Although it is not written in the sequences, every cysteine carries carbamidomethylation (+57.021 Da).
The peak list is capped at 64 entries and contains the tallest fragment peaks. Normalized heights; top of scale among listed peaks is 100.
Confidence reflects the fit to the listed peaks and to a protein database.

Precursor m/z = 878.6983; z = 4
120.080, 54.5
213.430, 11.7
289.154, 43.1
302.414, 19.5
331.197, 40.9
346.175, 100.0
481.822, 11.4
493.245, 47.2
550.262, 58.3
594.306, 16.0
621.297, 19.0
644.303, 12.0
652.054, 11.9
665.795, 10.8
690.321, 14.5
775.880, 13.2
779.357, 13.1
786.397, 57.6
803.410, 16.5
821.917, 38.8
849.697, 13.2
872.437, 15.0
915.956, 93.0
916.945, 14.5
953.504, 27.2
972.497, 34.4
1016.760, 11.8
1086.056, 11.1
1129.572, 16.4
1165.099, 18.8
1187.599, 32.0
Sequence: [Formyl]-LFGFGASIFSQASNLISTAGQQAPHPQTGPAAPSK 40%; alternatively anything else 60%
Measured neutral mass: 3510.764 Da
Peak labels:
120.080, 54.5 Imm-F
213.430, 11.7 unassigned
289.154, 43.1 b2
302.414, 19.5 unassigned
331.197, 40.9 y3
346.175, 100.0 b3
481.822, 11.4 unassigned
493.245, 47.2 b4
550.262, 58.3 b5
594.306, 16.0 y12^2
621.297, 19.0 b6
644.303, 12.0 unassigned
652.054, 11.9 unassigned
665.795, 10.8 unassigned
690.321, 14.5 b7-H2O
775.880, 13.2 unassigned
779.357, 13.1 unassigned
786.397, 57.6 y16^2
803.410, 16.5 b8-H2O
821.917, 38.8 y17^2
849.697, 13.2 unassigned
872.437, 15.0 y18^2
915.956, 93.0 y19^2
916.945, 14.5 unassigned
953.504, 27.2 y10
972.497, 34.4 y20^2
1016.760, 11.8 unassigned
1086.056, 11.1 y22^2
1129.572, 16.4 y23^2
1165.099, 18.8 y24^2
1187.599, 32.0 y12

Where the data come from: Organisms in this study: Mus musculus and Rattus norvegicus. Digestion: trypsin.